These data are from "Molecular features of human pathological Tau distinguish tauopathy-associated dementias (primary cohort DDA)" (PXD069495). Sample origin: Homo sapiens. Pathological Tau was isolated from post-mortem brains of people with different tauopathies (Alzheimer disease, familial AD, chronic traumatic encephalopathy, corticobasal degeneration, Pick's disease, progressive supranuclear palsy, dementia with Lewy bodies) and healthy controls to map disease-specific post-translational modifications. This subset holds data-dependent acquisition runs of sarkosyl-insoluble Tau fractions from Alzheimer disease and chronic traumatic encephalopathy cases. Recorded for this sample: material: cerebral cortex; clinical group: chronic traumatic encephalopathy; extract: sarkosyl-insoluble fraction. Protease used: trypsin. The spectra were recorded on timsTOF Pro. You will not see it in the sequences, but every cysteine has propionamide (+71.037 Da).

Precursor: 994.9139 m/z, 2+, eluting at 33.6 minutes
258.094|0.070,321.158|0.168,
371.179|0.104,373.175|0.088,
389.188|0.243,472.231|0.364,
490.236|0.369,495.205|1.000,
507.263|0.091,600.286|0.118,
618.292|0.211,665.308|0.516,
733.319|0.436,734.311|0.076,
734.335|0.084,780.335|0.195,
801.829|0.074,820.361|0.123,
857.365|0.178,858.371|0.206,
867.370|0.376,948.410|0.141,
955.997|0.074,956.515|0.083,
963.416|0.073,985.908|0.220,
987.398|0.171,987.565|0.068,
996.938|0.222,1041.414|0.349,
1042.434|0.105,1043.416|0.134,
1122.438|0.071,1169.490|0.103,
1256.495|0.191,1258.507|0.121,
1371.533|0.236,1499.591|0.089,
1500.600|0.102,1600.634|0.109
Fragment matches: 321.158 (y2 +CK), 495.205 (y3 +C), 665.308 (y5 +GL), 780.335 (y6 +D), 867.370 (y7 +S), 1041.414 (y8 +C), 1256.495 (y10 +SQ), 1371.533 (y11 +D), 1499.591 (y12 +Q), 1600.634 (y13 +T), 857.365 (y14++ +L), 389.188 (b3 +CTL), 490.236 (b4 +T), 618.292 (b5 +Q), 733.319 (b6 +D), 820.361 (b7 +S), 948.410 (b8 +Q), 258.094 (b2-H2O), 371.179 (b3-H2O), 600.286 (b5-H2O), 985.908 (precursor-H2O++), 373.175 (int SDGL), 1500.600 (y12 M+1)
Candidates:
1. CTLTQDSQCSDGLCCK, probability 0.99
Modifications: only the fixed ones
Elemental formula: C76H129N23O31S4
Precursor mass error: +1.2 ppm
Share of listed intensity explained: 73%
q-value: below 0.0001
Protein: Disintegrin and metalloproteinase domain-containing protein 22 (ADAM22, Q9P0K1)
Organism: Homo sapiens